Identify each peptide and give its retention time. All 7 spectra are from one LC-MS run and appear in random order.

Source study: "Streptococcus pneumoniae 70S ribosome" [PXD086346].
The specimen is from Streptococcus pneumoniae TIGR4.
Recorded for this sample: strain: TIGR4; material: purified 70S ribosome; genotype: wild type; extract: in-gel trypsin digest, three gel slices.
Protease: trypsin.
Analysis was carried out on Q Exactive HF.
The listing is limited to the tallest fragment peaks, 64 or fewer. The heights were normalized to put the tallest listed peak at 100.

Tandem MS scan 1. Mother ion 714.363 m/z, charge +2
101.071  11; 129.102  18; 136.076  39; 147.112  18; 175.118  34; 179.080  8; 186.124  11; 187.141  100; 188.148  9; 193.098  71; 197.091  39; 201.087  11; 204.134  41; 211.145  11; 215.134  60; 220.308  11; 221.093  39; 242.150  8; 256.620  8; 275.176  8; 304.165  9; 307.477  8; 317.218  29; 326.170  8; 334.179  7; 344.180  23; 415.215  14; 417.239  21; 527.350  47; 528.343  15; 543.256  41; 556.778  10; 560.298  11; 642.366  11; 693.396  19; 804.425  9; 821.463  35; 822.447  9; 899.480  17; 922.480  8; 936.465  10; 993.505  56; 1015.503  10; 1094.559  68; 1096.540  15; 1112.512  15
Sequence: GYITGDQYILER
Match probability: 99%
Fragment matches:
ion	m/z
a2	193.10
y9	1094.56
y8	993.51
immonium Y	136.08
b2	221.09
y6	821.46
y1	175.12
y3	417.24
y5	693.40
immonium Q	101.07
y7	936.47
y2	304.17
y6-NH3	804.43
b3	334.18
Elution time: 61.7 minutes

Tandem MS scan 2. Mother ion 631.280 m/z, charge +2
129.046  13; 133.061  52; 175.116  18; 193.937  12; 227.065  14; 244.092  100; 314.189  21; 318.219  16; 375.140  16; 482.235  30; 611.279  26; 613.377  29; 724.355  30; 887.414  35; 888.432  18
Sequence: DQMYIEGSYR
Match probability: 99%
Fragment matches:
ion	m/z
b2	244.09
y7	887.41
y4	482.24
y6	724.36
y5	611.28
y1	175.12
b3	375.14
b2-NH3	227.07
Elution time: 47.7 minutes

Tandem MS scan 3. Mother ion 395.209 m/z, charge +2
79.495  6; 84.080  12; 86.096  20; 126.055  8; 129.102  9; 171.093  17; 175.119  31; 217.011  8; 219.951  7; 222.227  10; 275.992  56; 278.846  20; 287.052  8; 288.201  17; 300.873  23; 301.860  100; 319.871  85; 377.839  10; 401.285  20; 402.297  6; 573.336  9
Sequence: ESGDLIR
Match probability: 98%
Fragment matches:
ion	m/z
y1	175.12
immonium L/I	86.10
y3	401.29
y2	288.20
y5	573.34
Elution time: 17.6 minutes

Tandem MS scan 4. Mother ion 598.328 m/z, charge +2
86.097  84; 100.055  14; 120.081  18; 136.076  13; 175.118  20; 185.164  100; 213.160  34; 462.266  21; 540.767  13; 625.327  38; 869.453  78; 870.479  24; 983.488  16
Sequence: LVNPFYSSLR
Match probability: 99%
Fragment matches:
ion	m/z
a2	185.16
immonium L/I	86.10
y7	869.45
y5	625.33
b2	213.16
y4	462.27
y1	175.12
immonium F	120.08
y8	983.49
immonium Y	136.08
Elution time: 69.9 minutes

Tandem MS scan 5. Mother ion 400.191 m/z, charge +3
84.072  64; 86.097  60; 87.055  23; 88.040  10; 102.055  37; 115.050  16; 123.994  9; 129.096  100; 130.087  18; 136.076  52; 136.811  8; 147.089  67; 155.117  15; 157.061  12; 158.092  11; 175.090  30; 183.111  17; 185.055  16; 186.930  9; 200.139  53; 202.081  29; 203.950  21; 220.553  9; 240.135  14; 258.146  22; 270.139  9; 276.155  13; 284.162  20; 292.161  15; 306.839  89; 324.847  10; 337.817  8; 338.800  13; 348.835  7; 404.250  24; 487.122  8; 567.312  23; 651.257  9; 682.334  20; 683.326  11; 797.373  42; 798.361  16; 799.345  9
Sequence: SSNIDDYKEK
Match probability: 99%
Fragment matches:
ion	m/z
immonium L/I	86.10
immonium Y	136.08
y6	797.37
immonium E	102.06
y3	404.25
immonium N	87.06
y4	567.31
y2-H2O	258.15
y4++	284.16
y5	682.33
y1-NH3	130.09
y2	276.16
b2-H2O	157.06
immonium D	88.04
Elution time: 14.5 minutes

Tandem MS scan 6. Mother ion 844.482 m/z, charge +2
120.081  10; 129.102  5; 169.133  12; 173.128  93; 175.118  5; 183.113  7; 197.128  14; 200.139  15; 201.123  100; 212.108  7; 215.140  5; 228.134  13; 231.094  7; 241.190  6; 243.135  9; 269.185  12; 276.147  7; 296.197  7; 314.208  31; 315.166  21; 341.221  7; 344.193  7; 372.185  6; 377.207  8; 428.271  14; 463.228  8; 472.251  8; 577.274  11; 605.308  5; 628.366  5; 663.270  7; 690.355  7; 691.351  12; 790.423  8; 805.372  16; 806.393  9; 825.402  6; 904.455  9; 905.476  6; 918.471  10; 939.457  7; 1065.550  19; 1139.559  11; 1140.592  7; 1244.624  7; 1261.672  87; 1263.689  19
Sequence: TVLLPVFQVQMVASR
Match probability: 99%
Fragment matches:
ion	m/z
b2	201.12
a2	173.13
y11	1261.67
b3	314.21
y9	1065.55
int(QV-CO)	200.14
int(PV)	197.13
int(QV)	228.13
int(PV-CO)	169.13
y6	691.35
y8	918.47
immonium F	120.08
y7	790.42
b2-H2O	183.11
b3-H2O	296.20
y1	175.12
Elution time: 87.0 minutes

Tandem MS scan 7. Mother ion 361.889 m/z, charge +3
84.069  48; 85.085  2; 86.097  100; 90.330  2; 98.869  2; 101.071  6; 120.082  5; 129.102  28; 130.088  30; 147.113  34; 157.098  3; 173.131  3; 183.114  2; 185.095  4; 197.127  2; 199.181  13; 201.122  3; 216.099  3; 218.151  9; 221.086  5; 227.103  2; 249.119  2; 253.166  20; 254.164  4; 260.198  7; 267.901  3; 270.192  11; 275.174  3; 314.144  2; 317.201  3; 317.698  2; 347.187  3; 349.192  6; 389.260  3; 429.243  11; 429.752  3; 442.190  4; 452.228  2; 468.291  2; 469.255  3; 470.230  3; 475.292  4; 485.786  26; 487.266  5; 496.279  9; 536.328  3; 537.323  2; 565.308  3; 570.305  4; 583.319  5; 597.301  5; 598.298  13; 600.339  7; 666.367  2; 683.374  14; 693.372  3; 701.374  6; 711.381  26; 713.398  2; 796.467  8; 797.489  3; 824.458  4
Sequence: LIRPESQIK
Match probability: 99%
Fragment matches:
ion	m/z
immonium L/I	86.10
y1	147.11
y1-NH3	130.09
y1-H2O	129.10
y8++	485.79
y6-H2O	683.37
a2	199.18
y7++	429.24
int(IR)	270.19
a7	796.47
y2	260.20
immonium Q	101.07
y6	701.37
b7	824.46
int(PESQ)	442.19
y4	475.29
int(SQ)	216.10
int(RPES)	470.23
int(PE)	227.10
Elution time: 33.4 minutes